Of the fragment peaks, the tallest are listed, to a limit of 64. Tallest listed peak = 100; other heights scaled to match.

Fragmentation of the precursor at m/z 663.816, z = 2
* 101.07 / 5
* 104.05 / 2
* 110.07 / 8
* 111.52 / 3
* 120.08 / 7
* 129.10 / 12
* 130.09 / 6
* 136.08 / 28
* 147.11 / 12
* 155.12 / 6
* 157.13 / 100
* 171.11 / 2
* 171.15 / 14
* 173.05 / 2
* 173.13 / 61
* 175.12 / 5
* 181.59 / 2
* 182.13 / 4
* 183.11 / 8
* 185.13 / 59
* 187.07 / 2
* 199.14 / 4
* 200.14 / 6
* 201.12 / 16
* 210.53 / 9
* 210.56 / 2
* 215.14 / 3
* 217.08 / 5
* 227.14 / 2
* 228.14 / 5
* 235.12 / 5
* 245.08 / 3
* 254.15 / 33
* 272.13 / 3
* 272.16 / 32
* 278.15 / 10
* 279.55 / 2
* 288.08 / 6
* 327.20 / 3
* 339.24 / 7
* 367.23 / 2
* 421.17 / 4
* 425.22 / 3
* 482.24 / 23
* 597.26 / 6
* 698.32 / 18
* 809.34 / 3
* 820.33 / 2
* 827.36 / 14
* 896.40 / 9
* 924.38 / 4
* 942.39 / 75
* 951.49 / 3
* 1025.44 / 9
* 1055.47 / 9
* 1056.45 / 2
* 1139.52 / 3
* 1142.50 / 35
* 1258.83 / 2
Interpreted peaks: 104.05 -> Imm-M, 120.08 -> Imm-F, 129.10 -> y1-18, 130.09 -> y1-17, 147.11 -> y1, 157.13 -> a2, 173.05 -> internal DG, 173.13 -> internal LS-28, 183.11 -> internal LS-18, 185.13 -> b2, 201.12 -> internal LS, 217.08 -> internal TD, 245.08 -> internal N[Deamidated]E, 254.15 -> b3-18, 272.16 -> b3, 278.15 -> y2, 367.23 -> b4-18, 421.17 -> internal TDGF, 425.22 -> y3, 482.24 -> y4, 597.26 -> y5, 698.32 -> y6, 809.34 -> y7-18, 827.36 -> y7, 924.38 -> y8-18, 942.39 -> y8, 1055.47 -> y9, 1142.50 -> y10
Peptide call: ALSLN[Deamidated]ETDGFMK - near certain, 99%
Modified residues: deamidation on N5
Formula: C57H91N13O21S
Theoretical neutral mass: 1325.6173 Da
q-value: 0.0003
From protein: Dihydrolipoyl dehydrogenase (pdhD, P21880)
Protein positions: 389-400
Stretches of unproven order: A1-L2

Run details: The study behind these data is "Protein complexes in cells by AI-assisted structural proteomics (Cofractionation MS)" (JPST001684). Taxon: Bacillus subtilis subsp. subtilis str. 168. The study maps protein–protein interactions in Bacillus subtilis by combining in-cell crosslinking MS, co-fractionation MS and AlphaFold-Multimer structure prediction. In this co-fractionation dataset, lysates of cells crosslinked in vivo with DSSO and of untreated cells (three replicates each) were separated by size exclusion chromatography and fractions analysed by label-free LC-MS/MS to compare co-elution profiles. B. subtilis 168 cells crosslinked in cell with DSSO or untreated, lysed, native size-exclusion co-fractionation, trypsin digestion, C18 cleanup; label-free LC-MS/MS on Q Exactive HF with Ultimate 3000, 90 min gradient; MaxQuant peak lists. Experimental condition: strain: 168. The proteins had been digested by trypsin.